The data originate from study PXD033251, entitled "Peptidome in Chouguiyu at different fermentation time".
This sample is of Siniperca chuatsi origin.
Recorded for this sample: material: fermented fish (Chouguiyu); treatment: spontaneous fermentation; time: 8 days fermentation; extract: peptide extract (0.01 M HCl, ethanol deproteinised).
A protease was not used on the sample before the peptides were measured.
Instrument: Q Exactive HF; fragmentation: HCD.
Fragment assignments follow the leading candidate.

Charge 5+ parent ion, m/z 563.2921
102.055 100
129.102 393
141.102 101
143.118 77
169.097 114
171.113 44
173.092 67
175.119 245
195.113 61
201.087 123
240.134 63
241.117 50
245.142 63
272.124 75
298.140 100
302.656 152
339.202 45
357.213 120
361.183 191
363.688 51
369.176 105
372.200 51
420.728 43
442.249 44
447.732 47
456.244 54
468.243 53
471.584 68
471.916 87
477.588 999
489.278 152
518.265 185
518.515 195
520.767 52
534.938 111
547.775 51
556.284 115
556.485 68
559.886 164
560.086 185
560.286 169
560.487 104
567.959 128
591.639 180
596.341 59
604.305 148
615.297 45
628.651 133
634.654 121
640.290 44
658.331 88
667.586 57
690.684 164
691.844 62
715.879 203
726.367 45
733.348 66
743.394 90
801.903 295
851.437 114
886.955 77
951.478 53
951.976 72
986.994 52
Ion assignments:
  175.119 y1
  361.183 y3
  489.278 y4
  245.142 y4 2+
  604.305 y5
  302.656 y5 2+
  733.348 y6
  715.879 y11 2+
  477.588 y11 3+
  801.903 y13 2+
  534.938 y13 3+
  851.437 y14 2+
  567.959 y14 3+
  886.955 y15 2+
  591.639 y15 3+
  951.478 y16 2+
  634.654 y16 3+
  986.994 y17 2+
  658.331 y17 3+
  690.684 y18 3+
  357.213 b3
  743.394 b6
  372.200 b6 2+
  420.728 b7 2+
  456.244 b8 2+
  520.767 b9 2+
  556.284 b10 2+
  691.844 b13 2+
  240.134 b2-H2O
  241.117 b2-NH3
  339.202 b3-H2O
  596.341 b5-H2O
  726.367 b6-NH3
  363.688 b6-NH3 2+
  447.732 b8-NH3 2+
  547.775 b10-NH3 2+
  559.886 prec-NH3 5+
  141.102 internal PA-CO
  143.118 internal AV-CO
  169.097 internal PA
  171.113 internal AV
  173.092 internal AE-CO
  201.087 internal AE
  272.124 internal AEA
  298.140 internal EPA
  369.176 internal PAEA
  468.243 internal PAEAV
  102.055 E immonium
  560.086 prec-NH3 5+ isotope
  560.286 prec-NH3 5+ 2nd isotope
  560.487 prec-NH3 5+ 3rd isotope
  951.976 y16 2+ isotope
Best candidate: KEVKEEPAEAVGDWRKNIEDKADR (99%)
Molecular formula: C120H194N36O42 | Monoisotopic mass: 2811.4151 Da | Bond coverage: 13 of 23 | Neutral mass: 2811.424 Da